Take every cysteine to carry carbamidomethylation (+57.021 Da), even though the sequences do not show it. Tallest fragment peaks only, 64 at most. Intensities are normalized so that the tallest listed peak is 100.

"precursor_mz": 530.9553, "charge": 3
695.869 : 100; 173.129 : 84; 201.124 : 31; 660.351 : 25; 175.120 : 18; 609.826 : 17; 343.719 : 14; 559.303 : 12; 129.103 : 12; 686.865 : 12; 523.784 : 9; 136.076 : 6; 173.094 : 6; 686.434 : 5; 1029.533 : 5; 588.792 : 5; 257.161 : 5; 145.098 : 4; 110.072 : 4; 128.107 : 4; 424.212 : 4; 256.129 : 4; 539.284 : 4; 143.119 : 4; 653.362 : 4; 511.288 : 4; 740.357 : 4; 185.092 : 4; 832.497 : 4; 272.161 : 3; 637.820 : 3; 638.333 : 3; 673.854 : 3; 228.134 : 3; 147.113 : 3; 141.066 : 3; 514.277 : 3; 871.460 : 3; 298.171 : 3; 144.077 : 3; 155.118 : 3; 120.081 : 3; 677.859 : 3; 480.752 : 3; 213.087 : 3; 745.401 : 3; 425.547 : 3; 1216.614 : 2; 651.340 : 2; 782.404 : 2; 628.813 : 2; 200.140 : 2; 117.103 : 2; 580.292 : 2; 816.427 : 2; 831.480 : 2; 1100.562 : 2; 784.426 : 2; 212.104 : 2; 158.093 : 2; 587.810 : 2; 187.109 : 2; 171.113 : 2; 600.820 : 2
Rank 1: TVATTAGTSDERLLR - very high, 99%
PTMs: none
Calculated mass: 1589.8373 Da
Precursor error: +4.3 ppm
Share of listed intensity explained: 73%
Precursor neutral mass: 1589.844 Da
Residues the ladder does not order: G7-D10, E11-L14
Peaks accounted for: y1 +R = 175.120 | y5 = 686.434 | y5 2+ = 343.719 | y9 2+ = 523.784 | y10 2+ +A = 559.303 | y11 2+ +T = 609.826 | y12 2+ +T = 660.351 | y13 2+ +A = 695.869 | y14 2+ +V = 745.401 | b2 +TV = 201.124 | b3 +A = 272.161 | y1-NH3 = 158.093 | y6-NH3 = 784.426 | y7-NH3 = 871.460 | y9-NH3 = 1029.533 | y10-NH3 = 1100.562 | y11-H2O 2+ = 600.820 | y12-H2O 2+ = 651.340 | y13-H2O 2+ = 686.865 | a2 = 173.129 | VA-CO internal = 143.119 | AT-CO internal = 145.098 | VA internal = 171.113 | AT internal = 173.094

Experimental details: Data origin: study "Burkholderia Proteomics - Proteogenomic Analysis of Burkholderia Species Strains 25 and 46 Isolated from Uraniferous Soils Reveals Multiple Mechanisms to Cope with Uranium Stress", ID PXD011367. Sampled organism(s): Burkholderia sp. H5.7(2011). Sample conditions: strain: SRS-46; genome: SAMN08567954; material: cells; treatment: uranyl nitrate; dose: 1000 µM uranium; time: 1 day; medium: 4 M medium with 0.04% yeast extract. Protease used: trypsin. The instrument in this experiment was Q Exactive.